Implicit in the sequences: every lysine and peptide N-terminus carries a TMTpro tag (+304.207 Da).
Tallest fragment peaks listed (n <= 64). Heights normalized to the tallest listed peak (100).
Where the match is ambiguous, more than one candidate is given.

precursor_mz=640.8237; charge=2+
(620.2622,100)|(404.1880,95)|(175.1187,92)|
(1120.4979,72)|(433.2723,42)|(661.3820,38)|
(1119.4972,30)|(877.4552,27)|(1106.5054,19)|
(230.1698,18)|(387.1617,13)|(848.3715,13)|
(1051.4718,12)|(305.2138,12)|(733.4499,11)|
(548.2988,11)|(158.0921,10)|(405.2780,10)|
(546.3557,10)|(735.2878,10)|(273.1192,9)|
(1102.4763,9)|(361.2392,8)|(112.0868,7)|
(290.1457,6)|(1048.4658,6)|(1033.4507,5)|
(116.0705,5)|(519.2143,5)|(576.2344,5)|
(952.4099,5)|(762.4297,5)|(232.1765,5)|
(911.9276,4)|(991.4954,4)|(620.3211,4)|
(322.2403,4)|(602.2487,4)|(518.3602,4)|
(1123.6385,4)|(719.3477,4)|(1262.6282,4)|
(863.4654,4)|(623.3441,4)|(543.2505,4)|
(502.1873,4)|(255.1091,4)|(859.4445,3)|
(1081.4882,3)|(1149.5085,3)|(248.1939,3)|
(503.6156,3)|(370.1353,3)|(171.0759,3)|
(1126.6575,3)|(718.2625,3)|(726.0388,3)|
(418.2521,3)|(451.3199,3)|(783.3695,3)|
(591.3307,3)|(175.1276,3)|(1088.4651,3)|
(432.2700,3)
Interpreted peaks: [(112.0868, "R-NH3 immonium"), (158.0921, "y1-NH3"), (175.1187, "y1"), (273.1192, "y2-NH3"), (290.1457, "y2"), (305.2138, "intact tag"), (387.1617, "y3-NH3"), (404.1880, "y3"), (405.2780, "a1"), (433.2723, "b1"), (502.1873, "y4-NH3"), (518.3602, "a2"), (519.2143, "y4"), (546.3557, "b2"), (602.2487, "y5-H2O"), (620.2622, "y5"), (661.3820, "b3"), (718.2625, "y6-NH3"), (735.2878, "y6"), (762.4297, "b4"), (848.3715, "y7"), (859.4445, "b5-H2O"), (877.4552, "b5"), (991.4954, "b6")]
First choice: QIDTDNDR
Probability: 99%
Calculated mass: 1279.6329 Da | Intensity explained: 63% | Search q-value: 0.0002 | Protein: Peptidyl-prolyl cis-trans isomerase FKBP7 (Fkbp7, O54998) | Taxon: Mus musculus | Order taken from the database: none

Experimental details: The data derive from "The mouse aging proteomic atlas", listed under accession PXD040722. Species of origin: Mus musculus. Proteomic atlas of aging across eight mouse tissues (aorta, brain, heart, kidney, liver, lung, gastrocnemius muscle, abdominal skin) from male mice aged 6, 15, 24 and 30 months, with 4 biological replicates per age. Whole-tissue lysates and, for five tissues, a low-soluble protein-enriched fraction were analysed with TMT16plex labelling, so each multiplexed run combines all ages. The sample: strain: C57BL/6J; genotype: wild type; mixed in run: ages 6, 15, 24 and 30 months. The peptides come from proteins digested with trypsin. Acquisition was done on Orbitrap Fusion Lumos.